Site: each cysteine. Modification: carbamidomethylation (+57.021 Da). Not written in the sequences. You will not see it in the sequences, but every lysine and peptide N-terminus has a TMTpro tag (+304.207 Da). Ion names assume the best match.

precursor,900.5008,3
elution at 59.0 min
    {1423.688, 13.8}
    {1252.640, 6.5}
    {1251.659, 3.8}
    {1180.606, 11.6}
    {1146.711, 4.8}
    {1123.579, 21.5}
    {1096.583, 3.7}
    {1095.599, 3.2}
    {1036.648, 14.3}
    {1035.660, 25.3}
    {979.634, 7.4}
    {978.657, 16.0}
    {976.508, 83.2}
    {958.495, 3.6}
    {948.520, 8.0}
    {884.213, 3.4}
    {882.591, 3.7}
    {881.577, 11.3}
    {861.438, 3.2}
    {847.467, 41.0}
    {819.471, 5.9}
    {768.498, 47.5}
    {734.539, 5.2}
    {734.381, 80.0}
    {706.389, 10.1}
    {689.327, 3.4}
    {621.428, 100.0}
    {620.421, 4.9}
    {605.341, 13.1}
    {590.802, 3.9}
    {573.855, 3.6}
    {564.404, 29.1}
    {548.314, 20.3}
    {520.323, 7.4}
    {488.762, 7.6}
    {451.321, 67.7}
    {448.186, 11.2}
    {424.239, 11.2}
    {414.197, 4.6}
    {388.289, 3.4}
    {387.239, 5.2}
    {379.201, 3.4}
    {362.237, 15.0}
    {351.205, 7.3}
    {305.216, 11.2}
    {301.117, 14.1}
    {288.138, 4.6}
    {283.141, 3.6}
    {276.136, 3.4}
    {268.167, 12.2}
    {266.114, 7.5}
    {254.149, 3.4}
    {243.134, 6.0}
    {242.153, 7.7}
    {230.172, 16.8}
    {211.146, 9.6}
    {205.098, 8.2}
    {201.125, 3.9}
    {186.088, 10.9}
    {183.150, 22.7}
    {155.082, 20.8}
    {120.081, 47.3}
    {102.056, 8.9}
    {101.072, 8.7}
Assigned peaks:
451.321: y1
564.404: y2
621.428: y3
768.498: y4
881.577: y5
1035.660: y7
362.237: b1
548.314: b2
605.341: b3
734.381: b4
847.467: b5
976.508: b6
1123.579: b7
1180.606: b8
1423.688: b11
958.495: b6-H2O
520.323: a2
706.389: a4
819.471: a5
948.520: a6
155.082: int. GP
183.150: int. PL-CO
186.088: int. QG
205.098: int. FG
211.146: int. PL
242.153: int. LQ
243.134: int. EL
268.167: int. GPL
276.136: int. FGA
283.141: int. QGP
301.117: int. GAGD
414.197: int. GDLQ
101.072: immonium Q
102.056: immonium E
120.081: immonium F
305.216: whole tag
Possible sequences:
* GWGELEFGAGDLQGPLFGLK (confidence 99%)
Modified residues: only the fixed ones
Calculated mass: 2698.4616 Da
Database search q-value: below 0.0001
Source protein: DnaJ homolog subfamily C member 11 (Dnajc11, Q5U458)
Position in protein: 207-226
Protein's organism: Mus musculus
Measured neutral mass: 2698.481 Da

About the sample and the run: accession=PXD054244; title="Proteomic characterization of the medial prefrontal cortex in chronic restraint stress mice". The sample was sourced from Mus musculus. The sample: material: medial prefrontal cortex. Proteins were digested with trypsin. Analysis was carried out on Orbitrap Fusion Lumos.